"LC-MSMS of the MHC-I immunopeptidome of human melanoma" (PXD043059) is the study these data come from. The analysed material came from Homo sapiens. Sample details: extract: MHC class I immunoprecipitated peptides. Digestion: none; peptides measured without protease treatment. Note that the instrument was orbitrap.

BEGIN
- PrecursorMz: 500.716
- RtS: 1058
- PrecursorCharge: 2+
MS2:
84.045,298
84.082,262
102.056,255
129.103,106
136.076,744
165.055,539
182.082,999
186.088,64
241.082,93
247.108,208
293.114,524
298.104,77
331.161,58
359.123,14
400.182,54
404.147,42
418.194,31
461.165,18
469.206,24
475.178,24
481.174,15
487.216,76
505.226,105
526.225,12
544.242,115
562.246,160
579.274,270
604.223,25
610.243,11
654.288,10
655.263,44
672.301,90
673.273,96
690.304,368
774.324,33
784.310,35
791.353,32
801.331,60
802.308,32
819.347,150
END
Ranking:
- KSDSSGQEY (prob. 99%)
Modified residues: none; Calculated monoisotopic mass: 999.4145 Da; Explained intensity: 72%; Cleavages seen: 6 of 8; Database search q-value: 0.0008; Protein match: BTB/POZ domain-containing protein KCTD3 (KCTD3, Q9Y597); Protein positions: 805-813; Taxon: Homo sapiens; Neutral mass: 999.417 Da; Residues whose order the peaks leave open: K1-D3
Fragment ions:
ion	m/z
y1	182.082
b3	331.161
b4	418.194
b5	505.226
b6	562.246
b7	690.304
b8	819.347
y2-H2O	293.114
b4-H2O	400.182
b5-H2O	487.216
b7-H2O	672.301
b7-NH3	673.273
b8-H2O	801.331
a8	791.353
internal GQ	186.088
Imm-E-H2O	84.045
Imm-K-NH3	84.082
Imm-E	102.056
Imm-Y	136.076